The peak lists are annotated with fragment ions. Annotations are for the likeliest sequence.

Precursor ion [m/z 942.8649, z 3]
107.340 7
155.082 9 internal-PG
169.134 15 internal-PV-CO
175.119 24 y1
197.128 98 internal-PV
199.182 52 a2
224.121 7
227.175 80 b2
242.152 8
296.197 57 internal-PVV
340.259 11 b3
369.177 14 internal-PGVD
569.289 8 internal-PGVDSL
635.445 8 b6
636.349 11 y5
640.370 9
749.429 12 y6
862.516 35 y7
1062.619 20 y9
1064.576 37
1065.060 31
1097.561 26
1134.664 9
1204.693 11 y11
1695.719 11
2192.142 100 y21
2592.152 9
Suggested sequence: LLIPVVPGVDSLNSAM[Oxidation]AASILLFEGKR (confidence 90%)
Precursor mass error: +0.1 ppm
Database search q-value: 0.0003
From protein: rRNA methyltransferase 3, mitochondrial (MRM3, Q9HC36)
Residues: 378-404
Observed mass: 2825.573 Da
Residues the ladder does not order: P4-V6, P7-M16, S19-I20, F23-K26

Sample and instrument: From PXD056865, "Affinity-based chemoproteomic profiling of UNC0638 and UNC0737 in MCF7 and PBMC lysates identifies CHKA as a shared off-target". Material from Homo sapiens was analysed. Experimental condition: strain: MCF7; material: whole cell lysate; extract: affinity pull-down on immobilised UNC0965 (biotinylated UNC0638). Proteolysis: trypsin. Spectra were acquired on Q Exactive. Where isotope peaks gave a fragment's charge, it was converted to its singly charged m/z.